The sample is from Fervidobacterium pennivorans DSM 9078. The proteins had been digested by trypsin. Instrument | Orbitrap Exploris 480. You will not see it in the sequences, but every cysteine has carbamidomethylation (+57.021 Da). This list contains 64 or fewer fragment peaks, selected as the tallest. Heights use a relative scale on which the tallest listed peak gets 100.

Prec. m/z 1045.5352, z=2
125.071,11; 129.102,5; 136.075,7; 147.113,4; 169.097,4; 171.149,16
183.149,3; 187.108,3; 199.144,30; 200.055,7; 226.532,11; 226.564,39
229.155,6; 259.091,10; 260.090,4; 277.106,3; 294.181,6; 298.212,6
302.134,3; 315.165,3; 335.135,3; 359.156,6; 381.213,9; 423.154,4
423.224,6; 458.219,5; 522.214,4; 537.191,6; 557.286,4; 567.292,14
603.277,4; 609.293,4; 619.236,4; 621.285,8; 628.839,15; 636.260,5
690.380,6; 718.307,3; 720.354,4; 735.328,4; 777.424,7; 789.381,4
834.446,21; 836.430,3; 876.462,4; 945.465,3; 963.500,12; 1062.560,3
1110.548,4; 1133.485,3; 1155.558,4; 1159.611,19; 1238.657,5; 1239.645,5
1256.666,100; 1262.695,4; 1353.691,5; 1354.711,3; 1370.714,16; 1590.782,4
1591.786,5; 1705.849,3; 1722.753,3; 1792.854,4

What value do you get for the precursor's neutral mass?
2089.056 Da; that is (m/z − 1.00728) times 2.

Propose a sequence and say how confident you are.
VVVSDGYNPPVEGPIWSFK
Estimated confidence: 99%

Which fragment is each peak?
- 147.113: y1
- 294.181: y2
- 381.213: y3
- 567.292: y4
- 777.424: y6
- 834.446: y7
- 963.500: y8
- 1062.560: y9
- 1159.611: y10
- 1256.666: y11
- 628.839: y11²⁺
- 1370.714: y12
- 1590.782: y14
- 1792.854: y16
- 199.144: b2
- 298.212: b3
- 557.286: b6
- 720.354: b7
- 129.102: y1-H2O
- 1238.657: y11-H2O
- 1239.645: y11-NH3
- 1353.691: y12-NH3
- 1110.548: b11-NH3
- 171.149: a2
- 169.097: internal VS-H2O
- 187.108: internal VS
- 260.090: internal SDG
- 302.134: internal VSD
- 335.135: internal GYN
- 359.156: internal VSDG
- 423.224: internal PPVE
- 136.075: immonium Y
- 1591.786: y14+i

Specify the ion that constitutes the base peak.
The peak at m/z 1256.666 is assigned to y11, which represents the last 11 residues (PPVEGPIWSFK), charge 1+.

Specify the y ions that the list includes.
y1, y2, y3, y4, y6, y7, y8, y9, y10, y11, y12, y14 and y16.